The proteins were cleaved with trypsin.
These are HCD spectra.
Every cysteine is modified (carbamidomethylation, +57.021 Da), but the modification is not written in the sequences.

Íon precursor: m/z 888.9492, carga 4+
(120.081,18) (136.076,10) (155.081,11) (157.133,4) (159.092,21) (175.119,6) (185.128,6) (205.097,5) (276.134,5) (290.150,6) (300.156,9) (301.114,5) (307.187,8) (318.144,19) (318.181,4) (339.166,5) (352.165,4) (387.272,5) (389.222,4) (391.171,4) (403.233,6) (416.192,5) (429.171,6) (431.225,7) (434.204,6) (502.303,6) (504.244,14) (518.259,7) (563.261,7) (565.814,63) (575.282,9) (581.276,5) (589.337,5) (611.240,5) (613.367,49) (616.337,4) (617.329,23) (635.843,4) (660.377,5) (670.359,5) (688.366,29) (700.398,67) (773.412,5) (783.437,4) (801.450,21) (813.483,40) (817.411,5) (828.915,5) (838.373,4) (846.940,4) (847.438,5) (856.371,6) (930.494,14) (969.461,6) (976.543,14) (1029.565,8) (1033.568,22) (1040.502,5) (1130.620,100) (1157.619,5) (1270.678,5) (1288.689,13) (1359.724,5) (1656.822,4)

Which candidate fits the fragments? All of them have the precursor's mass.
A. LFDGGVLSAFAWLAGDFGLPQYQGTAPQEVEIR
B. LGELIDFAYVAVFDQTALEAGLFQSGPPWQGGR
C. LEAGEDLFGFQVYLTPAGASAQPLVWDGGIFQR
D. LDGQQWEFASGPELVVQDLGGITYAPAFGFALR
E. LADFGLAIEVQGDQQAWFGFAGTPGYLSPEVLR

Answer E: LADFGLAIEVQGDQQAWFGFAGTPGYLSPEVLR.

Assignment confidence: 99%
Interpreted peaks: y10 (1130.620), y6 (700.398), y10++ (565.814), y5 (613.367), y7 (813.483), b7 (688.366), b6 (617.329), y9 (1033.568), immonium W (159.092), b8 (801.450), int(PGY) (318.144), immonium F (120.081), b9 (930.494), y8 (976.543), b5 (504.244), y12 (1288.689), int(PG) (155.081), immonium Y (136.076), b3 (300.156), b10 (1029.565), y5++ (307.187), int(PGYLS) (518.259), b2 (185.128), y1 (175.119), int(QGDQ) (429.171), b7-H2O (670.359), y16-NH3++ (847.438), y15-H2O++ (773.412), int(QGD) (301.114), b11 (1157.619), y12-H2O (1270.678), y13 (1359.724), y3 (387.272), int(GFA) (276.134), a6 (589.337), int(FG) (205.097), y12-H2O++ (635.843), int(FGL) (318.181), int(FGLA) (389.222), y16-H2O++ (846.940), b8-H2O (783.437), int(FGF) (352.165), y11++ (616.337), a2 (157.133), b16 (1656.822)